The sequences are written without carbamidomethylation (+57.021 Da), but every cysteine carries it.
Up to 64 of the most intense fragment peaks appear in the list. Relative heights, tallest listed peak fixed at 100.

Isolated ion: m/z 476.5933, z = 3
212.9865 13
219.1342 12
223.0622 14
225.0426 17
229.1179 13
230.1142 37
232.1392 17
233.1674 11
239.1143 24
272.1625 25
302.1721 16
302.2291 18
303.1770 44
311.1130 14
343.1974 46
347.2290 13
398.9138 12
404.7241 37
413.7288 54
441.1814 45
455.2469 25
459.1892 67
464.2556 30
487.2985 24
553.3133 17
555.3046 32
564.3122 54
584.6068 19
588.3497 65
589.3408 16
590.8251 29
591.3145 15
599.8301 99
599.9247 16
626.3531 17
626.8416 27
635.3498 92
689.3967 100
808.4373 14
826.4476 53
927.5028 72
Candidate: SAAAK(lac)THTTALAGR
Assignment confidence: fair
Interpreted peaks: {"y2": 232.1392, "y3": 303.1770, "y5": 487.2985, "y6": 588.3497, "y7": 689.3967, "y8": 826.4476, "y8 2+": 413.7288, "y9": 927.5028, "y9 2+": 464.2556, "y10 2+": 564.3122, "y11 2+": 599.8301, "y12 2+": 635.3498, "b3": 230.1142, "y8-H2O": 808.4373, "y8-H2O 2+": 404.7241, "y9-H2O 2+": 455.2469, "y10-H2O 2+": 555.3046, "y11-H2O 2+": 590.8251, "y11-NH3 2+": 591.3145, "y12-H2O 2+": 626.3531, "y12-NH3 2+": 626.8416, "internal-TH": 239.1143, "internal-AK(lac)": 272.1625, "internal-K(lac)T": 302.1721, "internal-AAK(lac)": 343.1974}

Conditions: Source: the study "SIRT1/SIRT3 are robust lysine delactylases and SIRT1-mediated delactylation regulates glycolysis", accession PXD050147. The specimen is from Homo sapiens. Experimental condition: strain: HepG2; material: cells; health: hepatoblastoma; genotype: SIRT1 knockout; extract: lysine lactylation peptide enrichment (pan anti-Kla). Digest: trypsin. How were the spectra acquired? On Q Exactive HF, using HCD.